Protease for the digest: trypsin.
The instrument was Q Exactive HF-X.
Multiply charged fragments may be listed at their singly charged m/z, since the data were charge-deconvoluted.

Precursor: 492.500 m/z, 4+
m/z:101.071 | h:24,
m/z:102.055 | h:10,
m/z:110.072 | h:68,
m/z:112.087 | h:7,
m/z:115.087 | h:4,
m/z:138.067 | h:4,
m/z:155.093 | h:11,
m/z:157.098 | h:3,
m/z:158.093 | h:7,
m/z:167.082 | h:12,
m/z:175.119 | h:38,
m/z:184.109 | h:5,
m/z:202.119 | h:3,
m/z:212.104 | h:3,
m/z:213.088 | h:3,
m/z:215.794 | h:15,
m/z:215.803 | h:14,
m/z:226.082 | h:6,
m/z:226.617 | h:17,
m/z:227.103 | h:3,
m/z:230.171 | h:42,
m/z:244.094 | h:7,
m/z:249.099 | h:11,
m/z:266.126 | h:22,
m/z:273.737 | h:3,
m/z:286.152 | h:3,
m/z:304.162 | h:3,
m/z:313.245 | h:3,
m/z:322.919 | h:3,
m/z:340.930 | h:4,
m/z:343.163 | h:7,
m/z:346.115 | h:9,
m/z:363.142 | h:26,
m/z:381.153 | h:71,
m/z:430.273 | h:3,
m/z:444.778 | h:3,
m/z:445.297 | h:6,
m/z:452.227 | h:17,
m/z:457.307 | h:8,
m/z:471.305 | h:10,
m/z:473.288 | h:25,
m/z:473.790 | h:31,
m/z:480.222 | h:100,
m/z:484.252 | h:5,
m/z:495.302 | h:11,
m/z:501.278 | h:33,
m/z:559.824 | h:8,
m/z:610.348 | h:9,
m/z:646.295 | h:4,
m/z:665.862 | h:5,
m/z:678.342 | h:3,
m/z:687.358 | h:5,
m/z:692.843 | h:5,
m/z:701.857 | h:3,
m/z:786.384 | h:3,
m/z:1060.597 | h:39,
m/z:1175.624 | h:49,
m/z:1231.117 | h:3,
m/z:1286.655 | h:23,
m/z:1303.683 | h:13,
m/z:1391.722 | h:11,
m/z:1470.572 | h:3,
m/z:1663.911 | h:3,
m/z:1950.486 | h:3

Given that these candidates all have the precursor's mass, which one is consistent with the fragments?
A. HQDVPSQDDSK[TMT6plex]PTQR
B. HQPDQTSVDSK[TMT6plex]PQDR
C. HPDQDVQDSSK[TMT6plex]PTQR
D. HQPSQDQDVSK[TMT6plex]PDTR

A

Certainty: secure
Explained peaks:
ion	m/z
imm(Q)	101.071
imm(H)	110.072
imm(R-NH3)	112.087
y1-NH3	158.093
y1	175.119
intact tag	230.171
int(QD)	244.094
b2-NH3	249.099
b2	266.126
y2-NH3	286.152
int(QDV)	343.163
b3-H2O	363.142
b3	381.153
int(SK[TMT6plex])	445.297
a4	452.227
y6 2+	473.288
b4	480.222
y4-NH3	484.252
y4	501.278
b6-H2O	646.295
y7	1060.597
y8	1175.624
y9-NH3	1286.655
y9	1303.683